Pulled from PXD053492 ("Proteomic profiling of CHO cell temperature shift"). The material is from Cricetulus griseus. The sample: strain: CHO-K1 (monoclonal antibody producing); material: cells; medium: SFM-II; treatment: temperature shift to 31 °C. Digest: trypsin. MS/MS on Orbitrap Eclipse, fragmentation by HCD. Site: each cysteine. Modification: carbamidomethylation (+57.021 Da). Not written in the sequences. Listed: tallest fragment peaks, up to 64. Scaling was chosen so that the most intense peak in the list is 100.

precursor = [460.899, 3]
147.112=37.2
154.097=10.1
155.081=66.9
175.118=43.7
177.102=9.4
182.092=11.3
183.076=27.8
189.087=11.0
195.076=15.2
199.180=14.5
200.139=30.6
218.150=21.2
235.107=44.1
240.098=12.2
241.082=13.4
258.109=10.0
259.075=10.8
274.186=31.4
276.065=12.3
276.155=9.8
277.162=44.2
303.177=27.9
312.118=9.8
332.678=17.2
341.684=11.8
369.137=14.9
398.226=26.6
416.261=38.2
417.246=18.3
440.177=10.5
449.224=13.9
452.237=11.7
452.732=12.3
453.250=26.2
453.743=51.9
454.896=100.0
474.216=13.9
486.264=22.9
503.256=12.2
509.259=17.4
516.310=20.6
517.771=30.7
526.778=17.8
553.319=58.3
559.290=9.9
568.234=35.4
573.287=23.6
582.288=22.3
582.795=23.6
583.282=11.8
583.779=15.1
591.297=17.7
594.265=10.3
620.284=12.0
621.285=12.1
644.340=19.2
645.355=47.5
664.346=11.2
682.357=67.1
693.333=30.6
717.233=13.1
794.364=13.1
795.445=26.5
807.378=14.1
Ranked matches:
1. QAEEQIEHLQR (99%)
Theoretical neutral mass: 1379.6793 Da; Cleavages seen: 8 of 10
Peak labels: 175.118 = y(1) | 182.092 = b(2)-H2O | 183.076 = b(2)-NH3 | 240.098 = int EQ-H2O | 258.109 = int EQ | 277.162 = y(4)^2+ | 303.177 = y(2) | 312.118 = b(3)-NH3 | 332.678 = y(5)-H2O^2+ | 341.684 = y(5)^2+ | 398.226 = y(6)^2+ | 416.261 = y(3) | 440.177 = b(4)-H2O | 453.250 = y(7)-H2O^2+ | 453.743 = y(7)-NH3^2+ | 454.896 = parent-H2O^3+ | 474.216 = b(8)-H2O^2+ | 517.771 = y(8)-H2O^2+ | 526.778 = y(8)^2+ | 553.319 = y(4) | 568.234 = b(5)-H2O | 582.288 = y(9)-H2O^2+ | 582.795 = y(9)-H2O^2+ iso1 | 591.297 = y(9)^2+ | 664.346 = y(5)-H2O | 682.357 = y(5) | 795.445 = y(6)